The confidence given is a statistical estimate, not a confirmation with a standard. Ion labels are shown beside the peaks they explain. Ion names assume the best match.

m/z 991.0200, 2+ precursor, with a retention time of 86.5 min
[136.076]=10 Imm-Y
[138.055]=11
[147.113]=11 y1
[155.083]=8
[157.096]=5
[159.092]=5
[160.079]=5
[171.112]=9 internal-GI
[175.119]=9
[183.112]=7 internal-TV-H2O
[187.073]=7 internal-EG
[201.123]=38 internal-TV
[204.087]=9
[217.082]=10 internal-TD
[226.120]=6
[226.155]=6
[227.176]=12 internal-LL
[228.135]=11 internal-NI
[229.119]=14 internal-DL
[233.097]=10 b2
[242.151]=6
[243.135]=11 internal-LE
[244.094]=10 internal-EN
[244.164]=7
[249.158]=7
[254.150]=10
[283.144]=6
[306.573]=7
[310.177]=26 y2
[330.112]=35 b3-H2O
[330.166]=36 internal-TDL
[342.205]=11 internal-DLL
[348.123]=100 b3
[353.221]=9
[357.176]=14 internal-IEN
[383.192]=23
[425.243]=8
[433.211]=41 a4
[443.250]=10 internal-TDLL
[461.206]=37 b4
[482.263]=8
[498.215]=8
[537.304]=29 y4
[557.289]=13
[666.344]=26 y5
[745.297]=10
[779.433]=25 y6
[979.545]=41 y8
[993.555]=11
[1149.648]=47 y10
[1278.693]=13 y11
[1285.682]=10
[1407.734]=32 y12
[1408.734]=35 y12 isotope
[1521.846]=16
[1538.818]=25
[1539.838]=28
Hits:
  MTDLLEEGITVIENIYK (0.99)
Elemental formula: C88H145N19O30S
Calculated monoisotopic mass: 1980.0125 Da
Cleavages seen: 12 of 16
Measured neutral mass: 1980.025 Da
Order taken from the database: M1-T2, G8-I9, T10-V11, N14-I15

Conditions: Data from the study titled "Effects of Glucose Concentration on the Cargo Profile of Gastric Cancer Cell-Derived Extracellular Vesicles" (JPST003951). The sample is from Mus musculus. Experimental condition: strain: GAN-KP gastric cancer cells; material: extracellular vesicles from conditioned medium. Protease: trypsin. Tandem mass spectra were obtained on Q Exactive.